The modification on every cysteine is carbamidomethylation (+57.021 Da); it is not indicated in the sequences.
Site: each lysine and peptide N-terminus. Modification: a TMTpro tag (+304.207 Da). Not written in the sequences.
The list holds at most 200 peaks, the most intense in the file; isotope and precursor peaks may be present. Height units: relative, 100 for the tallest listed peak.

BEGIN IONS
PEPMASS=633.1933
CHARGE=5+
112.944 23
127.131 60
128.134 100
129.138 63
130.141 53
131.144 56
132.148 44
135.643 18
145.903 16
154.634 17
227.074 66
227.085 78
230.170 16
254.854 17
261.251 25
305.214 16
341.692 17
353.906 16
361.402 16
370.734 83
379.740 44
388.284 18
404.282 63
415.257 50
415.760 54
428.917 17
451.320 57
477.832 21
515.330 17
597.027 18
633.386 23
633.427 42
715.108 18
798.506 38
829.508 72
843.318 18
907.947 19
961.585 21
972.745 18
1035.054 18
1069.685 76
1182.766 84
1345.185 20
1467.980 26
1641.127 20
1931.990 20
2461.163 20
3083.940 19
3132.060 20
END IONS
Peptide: VPVTGAVIVTTPQDIALIDAKK (45%); VPVTGAVIVTTPQDIALLDAKK (45%)
Measured neutral mass: 3160.930 Da
Labelled peaks (first sequence): 127.13: reporter ion | 128.13: reporter ion | 129.14: reporter ion | 130.14: reporter ion | 131.14: reporter ion | 132.15: reporter ion | 305.21: intact tag | 404.28: b1 | 415.26: int. IVTT | 451.32: y1 | 477.83: y3++ | 829.51: b6 | 1069.69: y4 | 1182.77: y5

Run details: Protein cleavage by trypsin. Which instrument? Orbitrap Exploris 480. Note that fragments of known charge are reported as if singly charged.